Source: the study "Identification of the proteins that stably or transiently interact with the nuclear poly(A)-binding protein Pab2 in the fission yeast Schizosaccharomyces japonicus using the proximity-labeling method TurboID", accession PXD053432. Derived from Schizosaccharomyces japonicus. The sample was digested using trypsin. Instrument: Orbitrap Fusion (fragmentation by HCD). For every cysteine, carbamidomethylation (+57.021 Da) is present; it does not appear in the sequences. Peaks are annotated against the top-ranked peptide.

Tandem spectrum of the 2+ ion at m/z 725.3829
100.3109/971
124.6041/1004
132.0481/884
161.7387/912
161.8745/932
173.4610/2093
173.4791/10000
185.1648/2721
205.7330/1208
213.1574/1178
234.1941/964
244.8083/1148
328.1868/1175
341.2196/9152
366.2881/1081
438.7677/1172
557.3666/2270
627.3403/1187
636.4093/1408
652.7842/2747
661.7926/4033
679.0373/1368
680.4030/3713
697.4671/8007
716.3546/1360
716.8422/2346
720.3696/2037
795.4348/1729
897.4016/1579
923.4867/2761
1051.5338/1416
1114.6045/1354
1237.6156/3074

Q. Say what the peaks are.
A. 185.16 -> a2, 213.16 -> b2, 328.19 -> b3, 341.22 -> y3, 680.40 -> y6, 795.43 -> y7, 923.49 -> y8, 1051.53 -> y9, 1237.62 -> y11

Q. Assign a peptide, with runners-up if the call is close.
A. LVDAQQDPLEPPK (confidence 0.99)

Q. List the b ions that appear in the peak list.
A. b2 and b3.